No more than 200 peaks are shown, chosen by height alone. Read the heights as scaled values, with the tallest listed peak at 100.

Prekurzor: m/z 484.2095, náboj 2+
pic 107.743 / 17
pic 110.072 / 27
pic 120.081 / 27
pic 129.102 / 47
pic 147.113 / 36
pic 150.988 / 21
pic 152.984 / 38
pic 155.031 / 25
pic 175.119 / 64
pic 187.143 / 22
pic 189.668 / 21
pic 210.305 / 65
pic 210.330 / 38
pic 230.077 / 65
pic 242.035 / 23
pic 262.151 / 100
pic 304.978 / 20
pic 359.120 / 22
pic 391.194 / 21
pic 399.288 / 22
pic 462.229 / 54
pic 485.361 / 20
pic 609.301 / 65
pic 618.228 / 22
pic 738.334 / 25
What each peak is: y1 (175.119), y2 (262.151), y3 (391.194), y4 (462.229), y5 (609.301), b2 (230.077), b3 (359.120), imm. F (120.081)
Rank 1: NDEFAESR (0.99)
PTMs: none | Formula: C39H58N12O17 | Calculated monoisotopic mass: 966.4043 Da | Mass error: +0.2 ppm | Intensity explained: 46% | Bonds covered: 6 of 7 | Protein's organism: Bacillus subtilis

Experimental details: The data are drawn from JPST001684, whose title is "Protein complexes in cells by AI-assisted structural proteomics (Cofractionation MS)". The origin of the sample is Bacillus subtilis subsp. subtilis str. 168. Sample conditions: strain: 168. For digestion, trypsin was used. Measurements were performed with Q Exactive as the instrument.